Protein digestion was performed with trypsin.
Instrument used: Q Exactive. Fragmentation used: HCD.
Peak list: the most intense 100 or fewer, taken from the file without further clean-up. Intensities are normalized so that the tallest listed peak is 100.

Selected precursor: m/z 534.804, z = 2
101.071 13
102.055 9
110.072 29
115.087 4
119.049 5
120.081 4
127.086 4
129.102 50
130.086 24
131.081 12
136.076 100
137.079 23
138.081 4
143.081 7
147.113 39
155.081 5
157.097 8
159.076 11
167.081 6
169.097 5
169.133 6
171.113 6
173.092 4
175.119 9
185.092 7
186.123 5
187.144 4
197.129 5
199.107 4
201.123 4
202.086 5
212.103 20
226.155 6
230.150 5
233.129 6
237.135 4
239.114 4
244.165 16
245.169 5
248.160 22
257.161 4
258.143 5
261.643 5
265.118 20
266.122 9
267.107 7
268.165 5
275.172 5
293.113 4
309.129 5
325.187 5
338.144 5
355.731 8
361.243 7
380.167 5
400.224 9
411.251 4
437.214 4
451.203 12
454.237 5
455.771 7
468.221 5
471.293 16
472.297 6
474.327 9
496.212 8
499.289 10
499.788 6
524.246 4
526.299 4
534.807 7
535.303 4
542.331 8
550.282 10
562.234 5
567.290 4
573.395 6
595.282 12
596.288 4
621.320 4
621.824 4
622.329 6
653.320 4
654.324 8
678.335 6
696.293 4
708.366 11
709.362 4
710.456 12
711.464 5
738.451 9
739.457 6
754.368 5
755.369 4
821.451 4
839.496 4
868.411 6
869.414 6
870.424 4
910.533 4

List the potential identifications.
ASAEHVLLTK - very high, 99%

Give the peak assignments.
147.113 y1
248.160 y2
361.243 y3
474.327 y4
573.395 y5
710.456 y6
355.731 y6^2
839.496 y7
910.533 y8
455.771 y8^2
499.289 y9^2
159.076 b2
496.212 b5
595.282 b6
708.366 b7
821.451 b8
129.102 y1-18
130.086 y1-17
230.150 y2-18
411.251 y7-18^2
212.103 b3-18
131.081 a2
468.221 a5
567.290 a6
534.807 precursor^2
338.144 internal AEH
437.214 internal AEHV
102.055 imm. E
110.072 imm. H
499.788 y9^2 13C
535.303 precursor^2 13C
596.288 b6 13C
711.464 y6 13C

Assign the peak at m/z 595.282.
That peak, m/z 595.282, is b6: the first 6 residues (ASAEHV), charge 1+.

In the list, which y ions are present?
y1, y2, y3, y4, y5, y6, y7, y8 and y9.